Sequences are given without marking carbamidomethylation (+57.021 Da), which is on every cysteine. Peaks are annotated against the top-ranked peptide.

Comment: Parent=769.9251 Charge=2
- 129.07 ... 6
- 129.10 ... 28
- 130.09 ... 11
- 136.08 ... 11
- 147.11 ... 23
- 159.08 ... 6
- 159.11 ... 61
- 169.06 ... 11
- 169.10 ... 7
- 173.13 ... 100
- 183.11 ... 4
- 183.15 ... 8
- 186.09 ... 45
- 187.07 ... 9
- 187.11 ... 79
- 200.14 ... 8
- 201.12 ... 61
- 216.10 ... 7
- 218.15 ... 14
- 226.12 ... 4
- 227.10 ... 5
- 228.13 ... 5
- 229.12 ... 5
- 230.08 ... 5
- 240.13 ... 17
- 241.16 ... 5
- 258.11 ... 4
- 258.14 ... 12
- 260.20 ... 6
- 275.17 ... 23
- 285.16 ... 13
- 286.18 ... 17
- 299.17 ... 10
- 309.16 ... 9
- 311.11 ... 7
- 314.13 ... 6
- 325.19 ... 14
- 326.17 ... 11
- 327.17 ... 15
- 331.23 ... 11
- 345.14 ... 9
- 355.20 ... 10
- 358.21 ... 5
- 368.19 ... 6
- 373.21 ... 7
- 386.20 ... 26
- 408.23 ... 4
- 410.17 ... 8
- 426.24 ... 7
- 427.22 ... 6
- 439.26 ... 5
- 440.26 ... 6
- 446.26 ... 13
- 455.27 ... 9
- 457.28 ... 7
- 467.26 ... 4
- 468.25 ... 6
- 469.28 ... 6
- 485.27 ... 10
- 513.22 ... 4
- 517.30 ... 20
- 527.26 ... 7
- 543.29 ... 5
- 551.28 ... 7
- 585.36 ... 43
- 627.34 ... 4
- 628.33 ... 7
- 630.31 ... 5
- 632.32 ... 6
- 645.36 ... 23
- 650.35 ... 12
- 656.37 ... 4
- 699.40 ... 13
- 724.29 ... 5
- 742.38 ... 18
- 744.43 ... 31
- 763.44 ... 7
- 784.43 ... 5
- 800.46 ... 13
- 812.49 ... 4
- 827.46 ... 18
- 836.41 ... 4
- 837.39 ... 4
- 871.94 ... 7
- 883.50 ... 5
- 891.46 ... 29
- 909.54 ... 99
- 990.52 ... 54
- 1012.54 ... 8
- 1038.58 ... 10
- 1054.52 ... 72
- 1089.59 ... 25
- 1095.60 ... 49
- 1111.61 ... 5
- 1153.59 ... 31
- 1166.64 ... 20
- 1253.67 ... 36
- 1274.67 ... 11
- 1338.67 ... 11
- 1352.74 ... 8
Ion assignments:
y8 909.54
b2 187.11
a2 159.11
y10 1095.60
y5 585.36
y12 1253.67
y1-H2O 129.10
y1 147.11
y11 1166.64
b3 286.18
internal VSA-H2O 240.13
internal PLN 325.19
y6 699.40
internal VSA 258.14
internal PLNPEV 650.35
internal PEV 326.17
y1-NH3 130.09
b4-H2O 355.20
y9 1038.58
y8++ 455.27
internal SAGE 345.14
y13 1352.74
internal PLNPE 551.28
b2-H2O 169.10
b4 373.21
internal SAG 216.10
y2 260.20
b7 630.31
internal AGE 258.11
y12++ 627.34
y7 812.49
Peptide candidates:
* SVVSAGEPLNPEVIK (prob. 99%)
Modifications: none | Chemical formula: C68H115N17O23 | Calculated mass: 1537.8352 Da | Precursor error: +0.3 ppm | Share of listed intensity explained: 40% | Cleavages seen: 11 of 14 | Residues the ladder does not order: S1-V2, P11-V13

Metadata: Protease for the digest: trypsin. The peptide ions were fragmented by HCD; the mass spectrometer was Orbitrap Exploris 480.